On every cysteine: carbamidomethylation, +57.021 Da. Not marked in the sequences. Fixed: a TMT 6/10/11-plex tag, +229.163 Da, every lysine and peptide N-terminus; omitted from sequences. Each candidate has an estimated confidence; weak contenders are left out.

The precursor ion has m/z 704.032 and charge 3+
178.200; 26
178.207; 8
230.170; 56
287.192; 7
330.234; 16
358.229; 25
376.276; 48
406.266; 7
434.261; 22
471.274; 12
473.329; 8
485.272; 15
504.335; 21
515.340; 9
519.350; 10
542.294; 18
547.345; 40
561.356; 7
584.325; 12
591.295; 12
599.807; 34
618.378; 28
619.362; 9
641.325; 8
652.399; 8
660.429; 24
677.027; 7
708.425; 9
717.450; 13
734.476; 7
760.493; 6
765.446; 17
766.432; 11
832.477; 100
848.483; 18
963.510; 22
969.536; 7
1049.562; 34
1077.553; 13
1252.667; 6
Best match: GFLIGDHNDM(ox)FNQK
Probability correct: 99%
Other contenders: nothing close
Molecular formula: C88[13C]8H146N22[15N]2O27S; Theoretical neutral mass: 2109.0719 Da; Matched intensity: 70%; Cleavages seen: 13 of 13; From protein: Glucokinase regulatory protein (Gckr, Q91X44); Order taken from the database: none
Matched peaks: intact tag = 230.170 | b1 = 287.192 | y1 = 376.276 | a2 = 406.266 | b2 = 434.261 | b7 2+ = 485.272 | y2 = 504.335 | a3 = 519.350 | b8 2+ = 542.294 | b3 = 547.345 | b9-NH3 2+ = 591.295 | b9 2+ = 599.807 | y3 = 618.378 | b4 = 660.429 | b5 = 717.450 | y4 = 765.446 | b6 = 832.477 | y5-CH4SO = 848.483 | y6-CH4SO = 963.510 | b7 = 969.536 | y7-CH4SO = 1077.553

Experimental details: The biological source of the sample is Mus musculus. Recorded for this sample: run type: fraction series; material: liver; genotype: Hlcs floxed; time: 24 h fasted; tmt mix: eGFP-injected control and iCre-injected Hlcs liver knockout; fraction: 9. Proteolysis: trypsin. Run on Orbitrap Fusion Lumos, fragmented with HCD.